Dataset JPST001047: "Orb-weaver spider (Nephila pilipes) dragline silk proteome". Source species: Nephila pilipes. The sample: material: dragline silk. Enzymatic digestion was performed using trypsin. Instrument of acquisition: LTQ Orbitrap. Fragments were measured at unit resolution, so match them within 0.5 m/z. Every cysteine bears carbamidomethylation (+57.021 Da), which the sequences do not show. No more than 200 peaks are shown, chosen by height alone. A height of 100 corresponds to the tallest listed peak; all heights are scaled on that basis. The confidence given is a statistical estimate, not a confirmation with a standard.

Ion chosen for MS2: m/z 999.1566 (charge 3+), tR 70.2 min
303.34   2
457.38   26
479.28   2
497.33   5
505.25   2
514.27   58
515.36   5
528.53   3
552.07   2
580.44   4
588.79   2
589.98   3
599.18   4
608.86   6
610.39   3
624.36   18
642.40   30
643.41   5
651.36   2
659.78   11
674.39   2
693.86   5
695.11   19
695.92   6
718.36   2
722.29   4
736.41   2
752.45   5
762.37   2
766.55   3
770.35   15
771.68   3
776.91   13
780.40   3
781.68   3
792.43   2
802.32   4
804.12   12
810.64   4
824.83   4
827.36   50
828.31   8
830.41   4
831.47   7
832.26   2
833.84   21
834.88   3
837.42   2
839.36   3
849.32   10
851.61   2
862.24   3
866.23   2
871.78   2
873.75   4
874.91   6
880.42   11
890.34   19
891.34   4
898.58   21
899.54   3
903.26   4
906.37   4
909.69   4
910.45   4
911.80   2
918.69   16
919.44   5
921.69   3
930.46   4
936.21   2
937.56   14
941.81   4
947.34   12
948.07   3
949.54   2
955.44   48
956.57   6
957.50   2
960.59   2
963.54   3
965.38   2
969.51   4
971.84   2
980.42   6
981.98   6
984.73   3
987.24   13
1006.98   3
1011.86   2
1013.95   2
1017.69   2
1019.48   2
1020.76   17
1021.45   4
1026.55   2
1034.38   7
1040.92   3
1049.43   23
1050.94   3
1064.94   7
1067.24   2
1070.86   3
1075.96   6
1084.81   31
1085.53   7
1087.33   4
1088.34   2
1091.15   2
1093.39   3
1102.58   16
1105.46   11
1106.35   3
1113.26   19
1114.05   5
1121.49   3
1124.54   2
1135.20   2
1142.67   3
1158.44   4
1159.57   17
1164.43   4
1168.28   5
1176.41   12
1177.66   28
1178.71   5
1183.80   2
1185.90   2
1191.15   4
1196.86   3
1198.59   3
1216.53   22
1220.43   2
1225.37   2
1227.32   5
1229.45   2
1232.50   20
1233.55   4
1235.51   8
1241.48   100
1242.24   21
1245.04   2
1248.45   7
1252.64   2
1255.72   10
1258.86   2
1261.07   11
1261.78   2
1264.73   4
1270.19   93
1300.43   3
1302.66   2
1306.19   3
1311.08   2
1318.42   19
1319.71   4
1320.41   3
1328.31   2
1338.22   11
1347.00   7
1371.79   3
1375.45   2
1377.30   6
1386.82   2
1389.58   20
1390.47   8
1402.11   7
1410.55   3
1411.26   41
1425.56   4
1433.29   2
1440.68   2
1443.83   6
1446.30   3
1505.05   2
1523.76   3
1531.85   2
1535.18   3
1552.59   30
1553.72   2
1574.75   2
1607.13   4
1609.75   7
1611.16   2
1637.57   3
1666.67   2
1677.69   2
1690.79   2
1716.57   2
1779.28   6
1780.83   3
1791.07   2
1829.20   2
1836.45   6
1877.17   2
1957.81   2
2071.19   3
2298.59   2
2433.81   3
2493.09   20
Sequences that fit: {"GPGQQGPGGLGGAAAAAAYGGLGGFGAGQQGPGQR": "very strong, 99%"}
Modified residues: none
Measured neutral mass: 2994.448 Da
Peak identities: b30++ = 1241.48; b31++ = 1270.19; y5 = 514.27; y8 = 827.36; y10 = 955.44; b34++ = 1411.26; b27++ = 1084.81; y6 = 642.40; b19 = 1552.59; b29++ = 1177.66; y4 = 457.38; b26++ = 1049.43; y13 = 1216.53; y9 = 898.58; b21++ = 833.84; b18 = 1389.58; b30-H2O++ = 1232.50; b17 or b32++ = 1318.42; b28++ = 1113.26; b18++ = 695.11; b22++ = 890.34; y6-H2O or b16++ = 624.36; b25++ = 1020.76; y12 = 1159.57; y11 = 1102.58; b23++ = 918.69; y7 = 770.35; y10-H2O or y21-NH3++ = 937.56; b19++ = 776.91; b15 = 1176.41; y17++ = 804.12; b24++ = 947.34; b33-H2O++ = 1338.22; b14 = 1105.46; b31-H2O++ = 1261.07; y9-H2O = 880.42; b17++ = 659.78; b10 = 849.32; y8 iso1 = 828.31; b18 iso1 = 1390.47; b13 = 1034.38; b20 = 1609.75; y19++ = 874.91; y10 iso1 = 956.57; y5 iso1 = 515.36; y6 iso1 = 643.41; y30++ = 1264.73; b11 = 906.37; b12 = 963.54; y9 iso1 = 899.54; b14 iso1 = 1106.35; y18++ = 839.36; b21 = 1666.67; y18 = 1677.69; b19 iso1 = 1553.72